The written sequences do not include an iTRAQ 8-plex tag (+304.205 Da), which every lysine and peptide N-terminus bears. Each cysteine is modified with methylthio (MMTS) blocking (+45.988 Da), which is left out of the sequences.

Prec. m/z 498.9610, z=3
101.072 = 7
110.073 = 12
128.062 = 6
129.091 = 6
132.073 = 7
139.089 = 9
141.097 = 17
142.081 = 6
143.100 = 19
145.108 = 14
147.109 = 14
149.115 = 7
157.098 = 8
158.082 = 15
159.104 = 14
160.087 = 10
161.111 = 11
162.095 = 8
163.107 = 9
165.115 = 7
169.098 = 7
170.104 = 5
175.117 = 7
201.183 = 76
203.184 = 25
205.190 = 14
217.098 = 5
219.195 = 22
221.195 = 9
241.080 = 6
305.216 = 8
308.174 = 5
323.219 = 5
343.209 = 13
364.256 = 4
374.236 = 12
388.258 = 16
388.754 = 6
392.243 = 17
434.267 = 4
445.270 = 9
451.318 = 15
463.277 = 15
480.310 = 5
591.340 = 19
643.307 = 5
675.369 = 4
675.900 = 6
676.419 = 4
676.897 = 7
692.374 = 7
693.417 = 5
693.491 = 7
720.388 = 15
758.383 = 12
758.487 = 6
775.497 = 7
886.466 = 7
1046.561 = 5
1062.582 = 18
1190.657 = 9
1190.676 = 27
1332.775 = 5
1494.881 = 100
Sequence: SAQEPARK
Confidence in the match: strong, 90%
Mods: only the fixed ones; Chemical formula: C50[13C]14H111N19[15N]2O19; Monoisotopic mass: 1493.8775 Da; Error: -10.9 ppm; Backbone bonds with an ion: 5 of 7; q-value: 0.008; Protein's organism: Homo sapiens; Neutral mass: 1493.861 Da
Peaks accounted for: y1 = 451.32 | y4 = 775.50 | y4(2+) = 388.26 | b1 = 392.24 | b2 = 463.28 | b3 = 591.34 | b4 = 720.39 | y4-NH3 = 758.49 | b2-H2O = 445.27 | a1 = 364.26 | p = 1494.88 | Q immonium = 101.07

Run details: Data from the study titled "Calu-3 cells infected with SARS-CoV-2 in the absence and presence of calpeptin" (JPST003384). Material from Homo sapiens was analysed. Sample details: strain: Calu-3; material: cells. For digestion, trypsin was used. The instrument in this experiment was TripleTOF 5600.